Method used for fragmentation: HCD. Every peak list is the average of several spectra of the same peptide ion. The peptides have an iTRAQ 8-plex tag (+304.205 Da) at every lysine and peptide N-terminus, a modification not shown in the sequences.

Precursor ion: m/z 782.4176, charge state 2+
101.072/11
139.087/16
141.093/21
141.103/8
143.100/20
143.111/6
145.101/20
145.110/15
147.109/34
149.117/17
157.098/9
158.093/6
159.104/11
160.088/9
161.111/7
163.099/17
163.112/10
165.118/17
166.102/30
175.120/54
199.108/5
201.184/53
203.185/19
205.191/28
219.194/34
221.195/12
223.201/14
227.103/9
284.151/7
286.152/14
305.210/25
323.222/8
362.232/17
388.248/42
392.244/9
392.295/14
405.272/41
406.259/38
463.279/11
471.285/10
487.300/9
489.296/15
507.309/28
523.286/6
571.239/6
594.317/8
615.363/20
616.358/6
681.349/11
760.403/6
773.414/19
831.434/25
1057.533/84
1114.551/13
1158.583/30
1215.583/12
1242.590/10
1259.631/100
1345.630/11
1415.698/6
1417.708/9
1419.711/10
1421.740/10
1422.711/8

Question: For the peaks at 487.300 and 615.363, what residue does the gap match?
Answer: Between the peaks lies a gap of 128.063, matching glutamine (Q), for which the residue mass is 128.059.

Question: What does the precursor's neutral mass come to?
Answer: Result 1562.821 Da; calc: (m/z − 1.00728) × 2.

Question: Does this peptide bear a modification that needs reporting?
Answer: No modifications to list.

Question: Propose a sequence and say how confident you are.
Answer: TTPESEQALQR
P(correct): 0.99
Could also be: nothing close

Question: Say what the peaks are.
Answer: Imm-Q at 101.072, y1-NH3 at 158.093, y1 at 175.120, y2-NH3 at 286.152, intact tag at 305.210, b1 at 406.259, y4 at 487.300, b2-H2O at 489.296, b2 at 507.309, int. PESEQ at 571.239, y5 at 615.363, y5 isotope at 616.358, prec-H2O++ at 773.414, y7 at 831.434, y9 at 1057.533, y10 at 1158.583

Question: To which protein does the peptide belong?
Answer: Zinc chaperone YeiR (yeiR, P33030), residues 157 to 167.

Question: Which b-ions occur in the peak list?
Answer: b1 and b2.